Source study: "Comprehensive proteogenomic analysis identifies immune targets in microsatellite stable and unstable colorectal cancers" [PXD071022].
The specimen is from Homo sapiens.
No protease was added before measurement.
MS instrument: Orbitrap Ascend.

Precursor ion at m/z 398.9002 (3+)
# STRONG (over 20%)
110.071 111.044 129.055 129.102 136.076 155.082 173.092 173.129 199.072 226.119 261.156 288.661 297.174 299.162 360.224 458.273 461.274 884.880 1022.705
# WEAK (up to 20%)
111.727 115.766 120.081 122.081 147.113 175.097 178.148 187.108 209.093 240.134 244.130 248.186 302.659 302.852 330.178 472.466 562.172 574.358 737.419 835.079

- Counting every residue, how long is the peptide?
  Residue count: 10.

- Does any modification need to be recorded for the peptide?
  No reportable modification.

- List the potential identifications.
  KSNKYLTVNK
Posterior probability: 0.99

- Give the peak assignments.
  129.102 [y1-H2O+], 136.076 [Imm-Y], 261.156 [y2+], 461.274 [y4+], 458.273 [b4+], 360.224 [y3+], 330.178 [b3+], 737.419 [y6+], 574.358 [y5+], 302.659 [b5-NH3++], 147.113 [y1+], 244.130 [y2-NH3+]

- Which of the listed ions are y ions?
  y1, y2, y3, y4, y5 and y6.

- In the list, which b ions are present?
  b3 and b4.

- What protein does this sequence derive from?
  Inositol 1,4,5-trisphosphate-gated calcium channel ITPR1 (ITPR1, Q14643), residues 127 to 136 (shared; other genes: 2).